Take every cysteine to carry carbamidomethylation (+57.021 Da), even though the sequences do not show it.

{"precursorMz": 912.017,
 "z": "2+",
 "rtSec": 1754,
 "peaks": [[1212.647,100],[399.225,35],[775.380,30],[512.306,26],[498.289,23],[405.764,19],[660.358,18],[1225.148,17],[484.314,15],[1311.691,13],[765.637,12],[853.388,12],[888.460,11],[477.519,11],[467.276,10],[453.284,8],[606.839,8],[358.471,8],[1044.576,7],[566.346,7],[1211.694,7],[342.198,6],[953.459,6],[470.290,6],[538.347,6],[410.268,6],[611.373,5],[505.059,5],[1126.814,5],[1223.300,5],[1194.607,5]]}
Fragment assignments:
- y(6), 660.358
- y(7), 775.380
- y(8), 888.460
- y(10), 1044.576
- y(12), 1212.647
- y(12)^2+, 606.839
- y(13), 1311.691
- b(4), 399.225
- b(5), 512.306
- b(6), 611.373
- a(5), 484.314
Peptide call: GLLDIVPAGVLN(deam)GEDVIK
Assignment confidence: 90%
Elemental formula: C82H139N19O27 | Calculated monoisotopic mass: 1822.0088 Da | Bonds covered: 7 of 17 | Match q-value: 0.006

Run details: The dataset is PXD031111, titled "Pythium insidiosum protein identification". Sample source (organism): Pythium sp. PV So7. The peptides come from proteins digested with trypsin. Measured on Bruker Daltonics micrOTOF series.